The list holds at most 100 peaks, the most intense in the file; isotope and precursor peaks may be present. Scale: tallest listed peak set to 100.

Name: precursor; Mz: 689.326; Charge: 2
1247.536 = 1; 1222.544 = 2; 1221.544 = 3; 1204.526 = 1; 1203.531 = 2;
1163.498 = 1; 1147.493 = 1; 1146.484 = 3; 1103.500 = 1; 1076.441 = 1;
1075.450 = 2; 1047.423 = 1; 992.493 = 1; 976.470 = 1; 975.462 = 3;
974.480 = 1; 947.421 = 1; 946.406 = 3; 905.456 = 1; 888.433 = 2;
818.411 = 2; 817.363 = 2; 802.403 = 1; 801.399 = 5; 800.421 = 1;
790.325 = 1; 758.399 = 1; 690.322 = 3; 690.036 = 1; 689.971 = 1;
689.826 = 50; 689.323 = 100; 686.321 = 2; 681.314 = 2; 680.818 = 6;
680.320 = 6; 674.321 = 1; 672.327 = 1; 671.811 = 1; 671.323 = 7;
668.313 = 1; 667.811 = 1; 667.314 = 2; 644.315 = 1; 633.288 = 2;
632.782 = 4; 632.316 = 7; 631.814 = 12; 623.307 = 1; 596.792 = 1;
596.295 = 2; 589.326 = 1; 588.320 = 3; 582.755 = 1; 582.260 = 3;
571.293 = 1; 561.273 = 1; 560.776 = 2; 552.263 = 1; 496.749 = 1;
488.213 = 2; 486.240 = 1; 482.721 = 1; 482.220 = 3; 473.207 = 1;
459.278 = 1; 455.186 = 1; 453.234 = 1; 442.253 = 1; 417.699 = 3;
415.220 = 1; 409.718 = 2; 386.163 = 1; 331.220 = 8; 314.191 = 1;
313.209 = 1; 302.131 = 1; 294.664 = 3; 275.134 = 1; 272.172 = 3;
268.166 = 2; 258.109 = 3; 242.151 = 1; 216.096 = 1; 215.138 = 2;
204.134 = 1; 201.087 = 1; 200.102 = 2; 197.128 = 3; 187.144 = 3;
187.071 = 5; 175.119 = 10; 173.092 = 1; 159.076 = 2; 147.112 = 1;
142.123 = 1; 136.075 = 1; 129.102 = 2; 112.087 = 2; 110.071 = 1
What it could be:
* LTAEEMDEQRR [99%]
Modifications: none
Elemental formula: C54H92N18O22S
Theoretical neutral mass: 1376.6354 Da
Matched intensity: 70%
Bonds covered: 8 of 10
Protein: IQ motif containing GTPase activating protein 3 (Iqgap3, F8VQ29)
Location: 16-26
Protein's organism: Mus musculus
Observed mass: 1376.637 Da
Order not shown by the fragments: A3-E4, M6-D7
Fragment ions: 689.323: precursor++, 689.826: precursor++ iso1, 175.119: y1+, 331.220: y2+, 680.818: precursor-NH3++, 680.320: precursor-H2O++, 632.782: y10++, 1146.484: y9-NH3+, 588.320: y4+, 482.220: y7++, 582.260: y9++, 187.144: a2+, 690.322: precursor++ iso2, 258.109: internal EQ, 417.699: y6++, 946.406: y7-NH3+, 197.128: b2-H2O+, 817.363: y6-NH3+, 633.288: y10++ iso1, 1203.531: b10+, 215.138: b2+, 112.087: immonium R-NH3, 686.321: y5-NH3+, 1075.450: y8-NH3+, 268.166: b3-H2O+, 681.314: precursor-NH3++ iso1, 459.278: y3+, 201.087: internal AE, 1247.536: y10-NH3+, 571.293: y4-NH3+, 313.209: y2-H2O+, 1147.493: y9-NH3+ iso1, 1204.526: b10+ iso1, 173.092: internal TA, 473.207: y7-H2O++, 314.191: y2-NH3+, 790.325: b7+, 415.220: b4+, 482.721: y7++ iso1, 589.326: y4+ iso1, 442.253: y3-NH3+, 1047.423: b9+, 1163.498: y9+, 302.131: internal TAE

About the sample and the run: Sample from Mus musculus. The enzyme used for digestion was trypsin. MS instrument: Orbitrap Exploris 480 | fragmentation: HCD.